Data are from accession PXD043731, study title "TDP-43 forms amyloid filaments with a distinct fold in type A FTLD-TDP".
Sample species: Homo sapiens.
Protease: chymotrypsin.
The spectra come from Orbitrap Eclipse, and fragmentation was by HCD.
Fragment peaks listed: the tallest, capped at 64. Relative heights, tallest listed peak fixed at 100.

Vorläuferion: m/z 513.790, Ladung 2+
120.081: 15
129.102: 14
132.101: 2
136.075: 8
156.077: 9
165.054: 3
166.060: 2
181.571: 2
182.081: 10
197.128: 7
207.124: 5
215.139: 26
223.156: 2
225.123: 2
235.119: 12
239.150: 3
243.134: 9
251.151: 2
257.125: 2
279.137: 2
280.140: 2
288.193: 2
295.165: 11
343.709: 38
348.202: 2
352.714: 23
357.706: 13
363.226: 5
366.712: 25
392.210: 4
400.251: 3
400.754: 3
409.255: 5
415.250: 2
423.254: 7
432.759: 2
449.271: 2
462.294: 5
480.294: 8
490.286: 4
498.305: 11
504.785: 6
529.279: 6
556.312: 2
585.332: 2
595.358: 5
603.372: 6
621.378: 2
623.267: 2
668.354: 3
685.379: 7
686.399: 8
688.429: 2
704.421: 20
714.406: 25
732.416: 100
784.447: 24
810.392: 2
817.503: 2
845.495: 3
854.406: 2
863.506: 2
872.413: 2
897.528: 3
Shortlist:
1. ELVRPHIY: 99%
Backbone bonds with an ion: 7 of 7 | Source protein: Thiol S-methyltransferase TMT1A (TMT1A, Q9H8H3) | Observed mass: 1025.565 Da | Stretches of unproven order: none
Peak labels: {"imm Y": 136.075, "y(1)": 182.081, "int. PH-CO": 207.124, "a(2)": 215.139, "int. HI-CO": 223.156, "b(2)-H2O": 225.123, "int. PH": 235.119, "b(2)": 243.134, "int. HI": 251.151, "y(2)": 295.165, "int. PHI": 348.202, "b(6)-H2O^2+": 357.706, "b(6)^2+": 366.712, "b(7)^2+": 423.254, "y(7)^2+": 449.271, "b(4)-H2O": 480.294, "int. VRPH": 490.286, "b(4)": 498.305, "prec-H2O^2+": 504.785, "y(4)": 529.279, "b(5)": 595.358, "y(5)-NH3": 668.354, "y(5)": 685.379, "a(6)": 704.421, "b(6)-H2O": 714.406, "b(6)": 732.416, "y(6)": 784.447, "a(7)": 817.503, "b(7)": 845.495, "y(7)": 897.528}